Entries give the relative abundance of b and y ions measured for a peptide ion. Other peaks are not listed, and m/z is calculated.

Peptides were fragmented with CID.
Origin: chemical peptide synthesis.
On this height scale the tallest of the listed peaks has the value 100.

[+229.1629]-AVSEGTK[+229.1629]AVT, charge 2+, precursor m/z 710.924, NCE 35
290.171	3	y3
301.207	10	b1
400.276	8	b2
467.774	2	y7^2
487.308	3	b3
560.824	3	y9^2
566.342	25	b7^2
601.861	67	b8^2
616.350	12	b4
647.429	5	y4
651.395	100	b9^2
673.372	2	b5
748.477	4	y5
774.419	4	b6
805.498	16	y6
934.541	4	y7
1021.573	15	y8
1120.641	9	y9
1131.677	2	b7
1202.714	1	b8

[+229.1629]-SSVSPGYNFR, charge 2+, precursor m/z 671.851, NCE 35
317.202	16	b1
322.187	4	y2
377.188	1	y6^2
404.234	25	b2
420.704	1	y7^2
436.230	4	y3
503.303	49	b3
590.335	100	b4
599.294	2	y4
687.387	1	b5
744.409	19	b6
753.368	59	y6
840.400	61	y7
907.472	26	b7
939.468	23	y8
1021.515	31	b8
1026.500	33	y9
1168.584	21	b9

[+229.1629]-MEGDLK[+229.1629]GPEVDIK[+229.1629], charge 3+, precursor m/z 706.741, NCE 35
361.211	5	b1
376.276	15	y1
465.279	2	y6^2
489.360	68	y2
490.253	28	b2
547.275	3	b3
566.825	29	b6^2
595.336	17	b7^2
604.387	13	y3
643.863	7	b8^2
662.302	65	b4
672.419	14	y8^2
708.384	1	b9^2
728.961	100	y9^2
757.918	10	b10^2
775.386	3	b5
786.474	3	y10^2
815.432	81	b11^2
832.498	2	y5
871.974	8	b12^2
879.506	15	y12^2
929.551	10	y6
986.572	18	y7
1132.644	2	b6
1189.665	2	b7

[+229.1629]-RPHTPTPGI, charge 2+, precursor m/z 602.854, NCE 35
286.176	45	y3
361.219	4	b4^2
386.271	21	b1
387.224	12	y4
410.222	3	y8^2
460.269	29	b6^2
483.324	2	b2
484.277	11	y5
508.796	9	b7^2
537.306	46	b8^2
585.324	100	y6
620.383	23	b3
721.431	11	b4
722.383	7	y7
819.436	15	y8
919.531	22	b6
1073.605	1	b8

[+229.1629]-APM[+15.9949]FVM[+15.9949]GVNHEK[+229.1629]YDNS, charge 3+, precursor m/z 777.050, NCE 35
301.207	25	b1
561.275	50	y7^2
618.296	50	y8^2
673.333	50	b10^2
692.364	25	b4
696.341	25	y10^2
737.855	75	b11^2
791.432	25	b5
855.441	75	y5
984.484	100	y6
1014.971	75	y15^2
1055.529	25	b14^2
1121.542	25	y7
1235.585	25	y8

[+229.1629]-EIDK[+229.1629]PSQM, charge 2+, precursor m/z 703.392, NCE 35
359.213	13	b1
462.202	5	y4
472.297	8	b2
472.794	25	b4^2
521.321	3	b5^2
524.289	1	y7^2
564.837	10	b6^2
587.324	100	b3
628.866	42	b7^2
819.460	95	y5
934.487	11	y6
944.582	11	b4
1047.571	12	y7

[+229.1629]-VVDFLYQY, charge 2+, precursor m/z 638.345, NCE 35
310.140	21	y2
428.307	3	b2
473.203	14	y3
543.334	3	b3
586.287	4	y4
690.402	15	b4
803.486	100	b5
966.550	58	b6
1094.608	8	b7